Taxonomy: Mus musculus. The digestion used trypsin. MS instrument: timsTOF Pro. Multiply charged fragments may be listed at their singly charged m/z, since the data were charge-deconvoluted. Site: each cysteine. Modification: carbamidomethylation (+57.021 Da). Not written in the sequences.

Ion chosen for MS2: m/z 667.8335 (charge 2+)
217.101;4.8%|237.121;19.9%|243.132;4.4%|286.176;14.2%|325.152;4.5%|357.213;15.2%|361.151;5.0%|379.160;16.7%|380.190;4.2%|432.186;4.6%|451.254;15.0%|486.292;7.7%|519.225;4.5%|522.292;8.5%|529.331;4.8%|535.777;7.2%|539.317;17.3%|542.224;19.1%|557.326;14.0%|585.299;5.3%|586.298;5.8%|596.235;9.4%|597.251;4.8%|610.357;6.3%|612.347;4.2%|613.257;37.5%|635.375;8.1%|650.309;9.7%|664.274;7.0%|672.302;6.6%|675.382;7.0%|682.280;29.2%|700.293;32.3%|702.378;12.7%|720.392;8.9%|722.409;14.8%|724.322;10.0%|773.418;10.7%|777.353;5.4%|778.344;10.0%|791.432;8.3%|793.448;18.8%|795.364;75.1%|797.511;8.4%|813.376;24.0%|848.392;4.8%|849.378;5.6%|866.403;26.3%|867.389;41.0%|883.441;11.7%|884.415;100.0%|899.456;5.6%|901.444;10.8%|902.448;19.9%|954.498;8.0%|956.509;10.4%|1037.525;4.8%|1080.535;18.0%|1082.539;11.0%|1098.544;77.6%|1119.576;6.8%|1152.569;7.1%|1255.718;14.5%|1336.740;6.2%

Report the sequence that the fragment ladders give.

Converting the precursor at m/z 667.8335 (2+) to neutral mass gives 1333.652 Da.

y ions, from the C-terminus, starting at water plus a proton (19.018):
y2 237.121: +218.103 = a gap consistent with A + F
y ion 451.254: +214.133 = a gap consistent with L/I + T
y ion 522.292: +71.038 = A
y ion 635.375: +113.083 = L/I
y ion 722.409: +87.034 = S
y ion 793.448: +71.039 = A
y ion 956.509: +163.061 = Y
y ion 1119.576: +163.067 = Y
What remains between the final y ion and the whole peptide (MH+)? 215.08 = a gap consistent with N + T, or Q + S

From the N-terminus, the b series, with one proton (1.007) as its origin:
b ion 379.160: +378.153 = a stretch that the mass alone does not identify
b ion 542.224: +163.064 = Y
b ion 613.257: +71.033 = A
b ion 700.293: +87.036 = S
b ion 813.376: +113.083 = L/I
b ion 884.415: +71.039 = A
b ion 1098.544: +214.129 = a gap consistent with L/I + T
Step from the final b ion to the whole peptide (MH+ - H2O): 218.11 = a gap consistent with A + F

Combined: [gap 215.08]YYASLA[gap 214.129][gap 218.103]. These steps give only the mass of each gap. Read L as L or I.

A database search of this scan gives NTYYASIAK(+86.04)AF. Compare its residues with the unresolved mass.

NT weighs 215.091, for the gap of 215.08.
K(+86.04) weighs 214.132, for the gap of 214.129.
AF weighs 218.106, for the gap of 218.103.
Total: 1333.655 Da calculated, 1333.652 Da from the precursor.

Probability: 90%
Assignments:
  237.121 y2
  451.254 y3
  522.292 y4
  635.375 y5
  722.409 y6
  793.448 y7
  956.509 y8
  1119.576 y9
  379.160 b3
  542.224 b4
  613.257 b5
  700.293 b6
  813.376 b7
  884.415 b8
  1098.544 b9
  585.299 b10^2
  361.151 b3-18
  596.235 b5-17
  682.280 b6-18
  795.364 b7-18
  866.403 b8-18
  867.389 b8-17
  1080.535 b9-18
  672.302 a6
  286.176 int. AK(+86.04)
  357.213 int. AK(+86.04)A
  486.292 int. SIAK(+86.04)